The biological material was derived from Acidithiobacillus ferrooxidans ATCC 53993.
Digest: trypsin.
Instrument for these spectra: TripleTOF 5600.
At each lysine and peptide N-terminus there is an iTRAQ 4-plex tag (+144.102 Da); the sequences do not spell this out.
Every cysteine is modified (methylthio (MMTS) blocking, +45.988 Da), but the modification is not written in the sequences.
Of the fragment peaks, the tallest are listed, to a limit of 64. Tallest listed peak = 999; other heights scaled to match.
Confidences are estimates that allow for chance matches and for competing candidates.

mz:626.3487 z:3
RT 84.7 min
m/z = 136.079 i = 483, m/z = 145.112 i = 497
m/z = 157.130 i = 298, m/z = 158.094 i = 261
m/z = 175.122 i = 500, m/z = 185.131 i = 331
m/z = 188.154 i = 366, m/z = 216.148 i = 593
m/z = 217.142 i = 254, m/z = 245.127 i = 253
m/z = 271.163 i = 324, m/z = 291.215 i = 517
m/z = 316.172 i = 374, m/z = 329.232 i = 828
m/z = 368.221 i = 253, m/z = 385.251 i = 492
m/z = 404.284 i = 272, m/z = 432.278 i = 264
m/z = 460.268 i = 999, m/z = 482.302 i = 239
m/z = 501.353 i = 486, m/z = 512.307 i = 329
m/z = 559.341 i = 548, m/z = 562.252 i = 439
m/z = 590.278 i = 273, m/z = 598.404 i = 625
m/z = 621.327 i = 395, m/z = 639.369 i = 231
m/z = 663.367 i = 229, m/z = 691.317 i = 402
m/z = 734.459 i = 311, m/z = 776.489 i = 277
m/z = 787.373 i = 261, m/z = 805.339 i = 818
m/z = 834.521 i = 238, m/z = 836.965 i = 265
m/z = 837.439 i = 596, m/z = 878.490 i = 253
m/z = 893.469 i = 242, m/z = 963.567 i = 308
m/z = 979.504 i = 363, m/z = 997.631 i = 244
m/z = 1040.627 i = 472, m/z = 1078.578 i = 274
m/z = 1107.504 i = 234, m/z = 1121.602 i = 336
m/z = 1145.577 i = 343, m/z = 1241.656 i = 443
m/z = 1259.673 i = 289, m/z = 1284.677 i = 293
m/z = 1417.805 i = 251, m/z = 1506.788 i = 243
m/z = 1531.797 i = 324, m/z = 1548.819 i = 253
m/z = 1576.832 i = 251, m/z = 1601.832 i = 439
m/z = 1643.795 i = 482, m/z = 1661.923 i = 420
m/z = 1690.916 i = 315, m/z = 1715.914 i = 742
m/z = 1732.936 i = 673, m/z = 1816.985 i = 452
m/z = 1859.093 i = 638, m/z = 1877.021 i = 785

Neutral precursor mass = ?
Subtract 1.00728 from the m/z and multiply the result by 3: 1876.024 Da.

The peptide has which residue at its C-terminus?
That is arginine (R).

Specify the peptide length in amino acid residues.
14 residues.

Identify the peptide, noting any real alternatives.
ALMVYDETLRRPLR
Confidence in the match: confident
Close rivals: nothing close

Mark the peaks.
175.12 [y_1], 385.25 [y_3], 1040.63 [y_8], 1417.81 [y_11], 1548.82 [y_12], 1661.92 [y_13], 216.15 [b_1], 329.23 [b_2], 460.27 [b_3], 559.34 [b_4], 837.44 [b_6], 158.09 [y_1-NH3], 512.31 [y_8-NH3^2], 1531.80 [y_12-NH3], 188.15 [a_1], 432.28 [a_3]

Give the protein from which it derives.
Small ribosomal subunit protein uS9 (rpsI, A0A2W1KH04), residues 84 to 97.

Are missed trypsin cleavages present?
The peptide has 1, after R10.